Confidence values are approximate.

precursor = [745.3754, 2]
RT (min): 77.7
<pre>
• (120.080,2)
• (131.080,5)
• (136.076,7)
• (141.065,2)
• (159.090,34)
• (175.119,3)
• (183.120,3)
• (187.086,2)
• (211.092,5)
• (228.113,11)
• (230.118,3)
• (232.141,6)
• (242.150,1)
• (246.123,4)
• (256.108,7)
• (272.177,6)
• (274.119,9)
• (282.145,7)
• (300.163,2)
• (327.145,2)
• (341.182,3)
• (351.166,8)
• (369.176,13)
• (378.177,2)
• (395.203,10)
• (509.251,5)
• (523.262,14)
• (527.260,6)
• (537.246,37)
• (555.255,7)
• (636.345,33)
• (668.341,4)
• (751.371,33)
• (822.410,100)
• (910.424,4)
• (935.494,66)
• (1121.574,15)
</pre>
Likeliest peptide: (pyro)-QVASWIADIQYGR
Confidence: confident
Runners-up: none
PTMs: cyclisation to pyroglutamate on the N-terminus
Formula: C68H100N18O20
Theoretical neutral mass: 1488.7361 Da
Mass error: +0.1 ppm
Intensity explained: 89%
Bond coverage: 10 of 12
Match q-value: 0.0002
Neutral mass: 1488.736 Da
Order taken from the database: Q1-A3
Matched peaks:
136.076 → imm Y
159.090 → imm W
175.119 → y1
232.141 → y2
242.150 → IQ internal
246.123 → SW-CO internal
256.108 → SW-H2O internal
274.119 → SW internal
282.145 → b3
341.182 → a4
351.166 → b4-H2O
369.176 → b4
378.177 → y3-NH3
395.203 → y3
523.262 → y4
527.260 → a5
537.246 → b5-H2O
555.255 → b5
636.345 → y5
668.341 → b6
751.371 → y6
822.410 → y7
935.494 → y8
1121.574 → y9

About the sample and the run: Digestion: trypsin.